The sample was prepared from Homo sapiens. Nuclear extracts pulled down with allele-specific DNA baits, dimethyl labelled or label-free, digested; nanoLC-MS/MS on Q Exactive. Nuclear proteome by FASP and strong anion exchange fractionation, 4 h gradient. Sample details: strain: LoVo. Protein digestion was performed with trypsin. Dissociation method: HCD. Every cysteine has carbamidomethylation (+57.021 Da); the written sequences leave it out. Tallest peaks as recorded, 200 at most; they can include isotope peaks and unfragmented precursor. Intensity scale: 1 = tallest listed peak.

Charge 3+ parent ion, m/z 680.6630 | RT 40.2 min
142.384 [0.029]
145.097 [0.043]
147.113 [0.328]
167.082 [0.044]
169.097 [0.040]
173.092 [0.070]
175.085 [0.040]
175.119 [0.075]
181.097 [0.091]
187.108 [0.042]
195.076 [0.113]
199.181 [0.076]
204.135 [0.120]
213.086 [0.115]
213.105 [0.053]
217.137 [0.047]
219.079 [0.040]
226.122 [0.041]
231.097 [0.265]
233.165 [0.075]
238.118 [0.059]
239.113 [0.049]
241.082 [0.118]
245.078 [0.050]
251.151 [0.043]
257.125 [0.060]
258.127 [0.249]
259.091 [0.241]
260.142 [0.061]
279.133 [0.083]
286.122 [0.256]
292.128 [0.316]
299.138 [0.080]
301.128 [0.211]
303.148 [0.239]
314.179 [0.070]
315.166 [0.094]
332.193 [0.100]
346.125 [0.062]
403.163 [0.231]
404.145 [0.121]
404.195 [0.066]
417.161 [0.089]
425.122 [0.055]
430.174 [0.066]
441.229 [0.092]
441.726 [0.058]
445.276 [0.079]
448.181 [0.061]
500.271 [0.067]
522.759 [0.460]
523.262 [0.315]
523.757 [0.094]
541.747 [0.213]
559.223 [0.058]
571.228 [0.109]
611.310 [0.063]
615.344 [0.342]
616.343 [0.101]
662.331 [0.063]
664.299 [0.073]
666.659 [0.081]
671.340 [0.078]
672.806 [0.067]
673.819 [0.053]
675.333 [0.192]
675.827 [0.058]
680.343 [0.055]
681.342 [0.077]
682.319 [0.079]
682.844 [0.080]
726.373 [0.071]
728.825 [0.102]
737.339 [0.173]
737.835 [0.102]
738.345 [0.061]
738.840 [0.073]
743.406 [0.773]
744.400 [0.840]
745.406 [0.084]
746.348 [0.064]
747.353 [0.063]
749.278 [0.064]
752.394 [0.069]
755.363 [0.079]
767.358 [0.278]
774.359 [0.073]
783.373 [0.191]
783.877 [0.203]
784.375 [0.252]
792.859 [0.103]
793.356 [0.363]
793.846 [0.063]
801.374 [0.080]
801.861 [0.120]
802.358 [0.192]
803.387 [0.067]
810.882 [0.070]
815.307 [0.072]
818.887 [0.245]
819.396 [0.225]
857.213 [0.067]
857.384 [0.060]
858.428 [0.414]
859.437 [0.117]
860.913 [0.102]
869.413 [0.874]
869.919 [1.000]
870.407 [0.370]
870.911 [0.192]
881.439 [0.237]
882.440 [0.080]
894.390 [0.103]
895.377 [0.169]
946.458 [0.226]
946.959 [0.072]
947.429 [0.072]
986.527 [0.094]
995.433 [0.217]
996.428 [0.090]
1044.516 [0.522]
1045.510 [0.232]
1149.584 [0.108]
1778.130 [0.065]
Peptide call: (+43.01)-MKTATDEAYKDPSNLQGK (99%)
Chemical formula: C85H138N24O32S | Monoisotopic mass: 2038.9630 Da | Precursor mass error: +2.1 ppm | Matched intensity: 36% | Cleavages seen: 12 of 17 | Precursor neutral mass: 2038.967 Da | Stretches of unproven order: M1-K2, T5-D6, E7-A8, P12-N14
Peak annotations:
147.113,y1
187.108,y2-NH3
204.135,y2
238.118,b4 2+
286.122,b2-NH3
303.148,b2
314.179,y3-H2O
315.166,y3-NH3
332.193,y3
346.125,internal TDE
404.195,b3
417.161,internal ATDE
445.276,y4
675.333,y12 2+
726.373,y7-NH3
743.406,y7
774.359,y14-H2O 2+
783.373,y14 2+
783.877,y14 2+ M+1
784.375,y14 2+ M+2
818.887,y15 2+
819.396,y15 2+ M+1
858.428,y8
859.437,y8 M+1
860.913,y16-NH3 2+
869.413,y16 2+
869.919,y16 2+ M+1
947.429,b17 2+
986.527,y9
1149.584,y10